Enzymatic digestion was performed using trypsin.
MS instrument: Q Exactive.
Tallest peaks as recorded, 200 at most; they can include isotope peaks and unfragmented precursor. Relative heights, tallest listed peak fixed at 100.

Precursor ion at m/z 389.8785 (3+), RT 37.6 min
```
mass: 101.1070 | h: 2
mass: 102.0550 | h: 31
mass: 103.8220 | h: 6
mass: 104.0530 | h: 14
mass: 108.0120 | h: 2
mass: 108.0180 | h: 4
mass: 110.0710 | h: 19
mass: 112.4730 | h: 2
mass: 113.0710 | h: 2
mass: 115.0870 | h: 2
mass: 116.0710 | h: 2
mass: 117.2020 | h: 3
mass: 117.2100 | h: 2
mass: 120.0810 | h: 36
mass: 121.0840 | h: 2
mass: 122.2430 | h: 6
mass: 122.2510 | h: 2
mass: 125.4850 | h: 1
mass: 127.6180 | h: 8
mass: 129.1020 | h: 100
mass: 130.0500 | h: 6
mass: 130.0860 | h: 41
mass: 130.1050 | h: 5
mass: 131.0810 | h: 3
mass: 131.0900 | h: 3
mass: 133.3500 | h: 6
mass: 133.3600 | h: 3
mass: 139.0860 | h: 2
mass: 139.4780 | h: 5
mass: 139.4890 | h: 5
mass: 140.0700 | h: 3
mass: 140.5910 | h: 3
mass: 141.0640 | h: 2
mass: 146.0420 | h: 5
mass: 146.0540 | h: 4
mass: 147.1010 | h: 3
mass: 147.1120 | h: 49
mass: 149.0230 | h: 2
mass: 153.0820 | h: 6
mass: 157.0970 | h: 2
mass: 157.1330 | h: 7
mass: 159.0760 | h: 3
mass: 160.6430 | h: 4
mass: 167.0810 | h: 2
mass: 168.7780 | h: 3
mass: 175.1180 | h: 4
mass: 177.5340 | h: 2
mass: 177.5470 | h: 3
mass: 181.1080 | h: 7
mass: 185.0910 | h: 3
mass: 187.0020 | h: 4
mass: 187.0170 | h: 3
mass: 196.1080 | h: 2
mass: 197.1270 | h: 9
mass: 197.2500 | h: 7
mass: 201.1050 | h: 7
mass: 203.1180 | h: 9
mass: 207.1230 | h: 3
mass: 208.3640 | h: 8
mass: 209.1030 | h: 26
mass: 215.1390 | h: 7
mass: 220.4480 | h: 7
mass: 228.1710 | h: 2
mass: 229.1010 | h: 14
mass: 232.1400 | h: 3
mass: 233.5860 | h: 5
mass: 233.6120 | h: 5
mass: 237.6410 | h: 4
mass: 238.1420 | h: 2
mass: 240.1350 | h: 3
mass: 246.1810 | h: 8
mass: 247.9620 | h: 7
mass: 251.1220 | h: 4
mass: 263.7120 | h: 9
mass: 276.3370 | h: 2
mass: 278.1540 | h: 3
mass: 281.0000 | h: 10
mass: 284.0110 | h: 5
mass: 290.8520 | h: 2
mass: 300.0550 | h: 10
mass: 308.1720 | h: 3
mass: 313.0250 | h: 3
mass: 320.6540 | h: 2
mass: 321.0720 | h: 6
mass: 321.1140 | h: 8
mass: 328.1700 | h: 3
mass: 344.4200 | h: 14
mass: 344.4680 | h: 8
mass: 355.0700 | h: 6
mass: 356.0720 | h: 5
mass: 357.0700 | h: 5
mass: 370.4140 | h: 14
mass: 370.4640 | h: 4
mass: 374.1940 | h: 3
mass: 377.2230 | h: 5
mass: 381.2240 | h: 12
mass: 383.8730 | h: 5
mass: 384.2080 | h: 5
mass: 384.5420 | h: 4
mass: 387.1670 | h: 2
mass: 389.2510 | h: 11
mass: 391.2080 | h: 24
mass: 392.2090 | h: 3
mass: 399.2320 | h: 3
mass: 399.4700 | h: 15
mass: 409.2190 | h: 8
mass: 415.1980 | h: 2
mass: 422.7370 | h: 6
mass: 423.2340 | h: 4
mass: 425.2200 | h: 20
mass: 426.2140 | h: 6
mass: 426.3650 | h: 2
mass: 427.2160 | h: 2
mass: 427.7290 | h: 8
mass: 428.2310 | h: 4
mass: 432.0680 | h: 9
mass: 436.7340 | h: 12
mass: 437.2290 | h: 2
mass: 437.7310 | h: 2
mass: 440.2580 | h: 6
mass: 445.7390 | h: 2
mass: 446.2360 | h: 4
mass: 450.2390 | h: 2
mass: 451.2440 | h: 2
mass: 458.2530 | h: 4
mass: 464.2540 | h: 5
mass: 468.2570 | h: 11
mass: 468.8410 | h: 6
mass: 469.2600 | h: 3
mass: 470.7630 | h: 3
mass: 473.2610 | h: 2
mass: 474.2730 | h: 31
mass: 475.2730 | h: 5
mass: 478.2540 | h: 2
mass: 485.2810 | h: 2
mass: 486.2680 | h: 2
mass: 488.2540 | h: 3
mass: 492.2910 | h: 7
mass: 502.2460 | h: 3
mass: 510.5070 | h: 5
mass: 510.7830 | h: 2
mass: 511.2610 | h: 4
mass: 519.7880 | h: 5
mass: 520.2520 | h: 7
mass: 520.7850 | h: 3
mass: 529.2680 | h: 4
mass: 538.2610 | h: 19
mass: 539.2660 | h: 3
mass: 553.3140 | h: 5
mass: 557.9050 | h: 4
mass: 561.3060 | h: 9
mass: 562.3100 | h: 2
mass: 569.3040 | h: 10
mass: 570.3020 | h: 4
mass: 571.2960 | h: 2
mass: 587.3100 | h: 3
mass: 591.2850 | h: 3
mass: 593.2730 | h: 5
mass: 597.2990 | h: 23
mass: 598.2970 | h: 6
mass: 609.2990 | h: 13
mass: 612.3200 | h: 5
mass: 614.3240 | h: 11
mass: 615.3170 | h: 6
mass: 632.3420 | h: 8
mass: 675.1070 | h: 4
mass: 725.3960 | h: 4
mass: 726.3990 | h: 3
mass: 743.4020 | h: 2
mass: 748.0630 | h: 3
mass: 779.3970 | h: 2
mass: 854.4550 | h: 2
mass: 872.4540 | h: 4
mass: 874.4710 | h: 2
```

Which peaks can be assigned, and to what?
K immonium 101.1070, a1 102.0550, M immonium 104.0530, F immonium 120.0810, F immonium M+1 121.0840, y1-H2O 129.1020, y1-NH3 130.0860, y1-H2O M+1 130.1050, y1-NH3 M+1 131.0900, y1 147.1120, a2 215.1390, y2 278.1540, b3-H2O 381.2240, precursor-H2O³⁺ 383.8730, precursor-NH3³⁺ 384.2080, precursor-NH3³⁺ M+1 384.5420, b3 399.2320, y3 425.2200, b7-H2O²⁺ 436.7340, b7-NH3²⁺ 437.2290, b7-NH3²⁺ M+1 437.7310, b7²⁺ 445.7390, b4-H2O 468.2570, b4-H2O M+1 469.2600, b4 486.2680, b8-H2O²⁺ 502.2460, y8-H2O²⁺ 510.7830, b8²⁺ 511.2610, y8²⁺ 519.7880, y4 553.3140, a5 587.3100, b5-H2O 597.2990, b5-H2O M+1 598.2970, b5 615.3170, b6-H2O 725.3960, b6-H2O M+1 726.3990, b6 743.4020, b7-H2O 872.4540

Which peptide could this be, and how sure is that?
ELRSEKFMK
Confidence: 0.99
Probable second peptide in the scan: HAVTEASPMVK/3 at m/z 390.54, with b2 209.1030, y2 246.1810, b3 308.1720, y3 377.2230, b4 409.2190, y4 474.2730, b5 538.2610, y5 561.3060, b6 609.2990, y6 632.3420